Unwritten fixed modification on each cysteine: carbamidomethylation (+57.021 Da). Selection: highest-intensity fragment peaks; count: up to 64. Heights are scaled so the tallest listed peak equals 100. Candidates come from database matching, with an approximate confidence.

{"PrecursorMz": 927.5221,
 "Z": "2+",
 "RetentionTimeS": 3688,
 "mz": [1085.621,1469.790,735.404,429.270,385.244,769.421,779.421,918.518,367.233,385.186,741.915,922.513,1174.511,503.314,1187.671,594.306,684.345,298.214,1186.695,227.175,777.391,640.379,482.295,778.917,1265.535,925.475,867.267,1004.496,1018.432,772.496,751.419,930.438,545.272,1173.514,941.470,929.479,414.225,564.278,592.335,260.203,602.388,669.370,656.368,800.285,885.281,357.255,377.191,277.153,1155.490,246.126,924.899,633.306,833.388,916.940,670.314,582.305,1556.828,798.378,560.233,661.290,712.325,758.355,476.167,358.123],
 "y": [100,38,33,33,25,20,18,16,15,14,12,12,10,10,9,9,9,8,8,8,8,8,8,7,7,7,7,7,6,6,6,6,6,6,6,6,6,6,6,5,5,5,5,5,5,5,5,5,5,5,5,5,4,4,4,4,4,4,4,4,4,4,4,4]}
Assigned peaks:
mz,ion
503.314,y5+
602.388,y6+
772.496,y8+
1085.621,y11+
1469.790,y14+
735.404,y14++
1556.828,y15+
778.917,y15++
227.175,b2+
298.214,b3+
385.244,b4+
482.295,b5+
769.421,b7+
367.233,b4-H2O+
751.419,b7-H2O+
918.518,precursor-H2O++
385.186,internal PWT
Top hit: LLASPWTPESGLVTAALK
Match confidence: 0.90
Monoisotopic mass: 1853.0299 Da | Explained intensity: 50% | Bond coverage: 8 of 17 | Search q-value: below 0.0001 | Precursor neutral mass: 1853.030 Da | Stretches of unproven order: W6-T7, P8-S10, G11-L12, T14-K18

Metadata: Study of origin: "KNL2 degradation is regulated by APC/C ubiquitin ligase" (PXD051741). The sample comes from Arabidopsis thaliana. Sample details: extract: IgG bead affinity purification, in-gel tryptic digest. The digestion used trypsin. What were the spectra measured on? maXis.